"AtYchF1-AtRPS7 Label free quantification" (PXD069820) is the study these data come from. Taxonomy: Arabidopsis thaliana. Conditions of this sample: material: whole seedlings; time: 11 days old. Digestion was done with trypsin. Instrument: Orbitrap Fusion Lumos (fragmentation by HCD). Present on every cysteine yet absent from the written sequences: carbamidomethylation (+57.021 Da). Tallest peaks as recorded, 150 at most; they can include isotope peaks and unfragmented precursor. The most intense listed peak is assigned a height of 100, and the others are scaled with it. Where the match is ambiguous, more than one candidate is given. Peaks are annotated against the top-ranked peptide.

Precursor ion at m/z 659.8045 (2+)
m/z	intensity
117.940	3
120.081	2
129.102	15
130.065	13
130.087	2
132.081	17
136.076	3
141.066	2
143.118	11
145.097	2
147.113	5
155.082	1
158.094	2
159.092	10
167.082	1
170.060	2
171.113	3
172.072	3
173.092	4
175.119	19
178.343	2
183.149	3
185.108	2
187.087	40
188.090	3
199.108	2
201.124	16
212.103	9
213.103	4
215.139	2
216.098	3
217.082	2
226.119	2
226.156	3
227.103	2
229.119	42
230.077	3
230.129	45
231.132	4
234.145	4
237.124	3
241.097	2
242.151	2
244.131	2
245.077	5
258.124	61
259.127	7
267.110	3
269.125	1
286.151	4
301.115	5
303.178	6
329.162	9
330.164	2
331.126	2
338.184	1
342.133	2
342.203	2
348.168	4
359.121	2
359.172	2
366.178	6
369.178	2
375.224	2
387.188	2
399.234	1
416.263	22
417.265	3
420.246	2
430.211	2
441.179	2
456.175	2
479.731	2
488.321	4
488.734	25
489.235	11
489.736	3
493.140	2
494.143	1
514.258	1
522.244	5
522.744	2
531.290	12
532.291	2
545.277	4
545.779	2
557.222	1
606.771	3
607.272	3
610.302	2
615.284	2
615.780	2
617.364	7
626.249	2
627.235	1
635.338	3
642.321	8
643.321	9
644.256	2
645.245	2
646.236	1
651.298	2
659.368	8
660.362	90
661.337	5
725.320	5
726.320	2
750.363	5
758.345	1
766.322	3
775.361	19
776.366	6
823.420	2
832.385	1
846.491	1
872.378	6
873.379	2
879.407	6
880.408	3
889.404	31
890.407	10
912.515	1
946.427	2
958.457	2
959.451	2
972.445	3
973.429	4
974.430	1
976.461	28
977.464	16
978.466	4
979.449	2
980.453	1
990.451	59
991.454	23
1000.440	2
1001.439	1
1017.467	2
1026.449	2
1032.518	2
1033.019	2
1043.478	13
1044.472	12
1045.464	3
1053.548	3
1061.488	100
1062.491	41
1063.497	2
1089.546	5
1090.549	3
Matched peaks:
ion	m/z
y1 +R	175.119
y2 +Q	303.178
y3 +L	416.263
y4 +D	531.290
y6 +DE	775.361
y7 +N	889.404
y8 +T	990.451
y9 +A	1061.488
b2 +AW	258.124
b3 +A	329.162
b4 +T	430.211
y1-17	158.094
y2-17	286.151
y3-17	399.234
y4-17	514.258
y5-18	642.321
y7-17	872.378
y8-18	972.445
y8-17	973.429
y9-18	1043.478
y9-18(2+)	522.244
y10-18(2+)	615.284
a2	230.129
parent-17(2+)	651.298
AT-28 internal	145.097
AT-18 internal	155.082
AT internal	173.092
DL-28 internal	201.124
TN internal	216.098
DE-28 internal	217.082
DL internal	229.119
ND internal	230.077
LQ internal	242.151
DE internal	245.077
TND internal	331.126
NDE internal	359.121
WAT internal	359.172
Imm-W	159.092
a2 M+1	231.132
b2 M+1	259.127
b3 M+1	330.164
y3 M+1	417.265
y9-18(2+) M+1	522.744
y4 M+1	532.291
y10-18(2+) M+1	615.780
y6 M+1	776.366
y7-17 M+1	873.379
y7 M+1	890.407
y8-17 M+1	974.430
y8 M+1	991.454
y9-18 M+1	1044.472
y9 M+1	1062.491
y9 M+2	1063.497
Sequence: AWATNDEDLQR 99%
Modifications: none | Calculated monoisotopic mass: 1317.5949 Da | Intensity explained: 56% | Bond coverage: 8 of 10 | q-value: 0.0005 | Precursor neutral mass: 1317.594 Da | Stretches of unproven order: A1-W2, D6-E7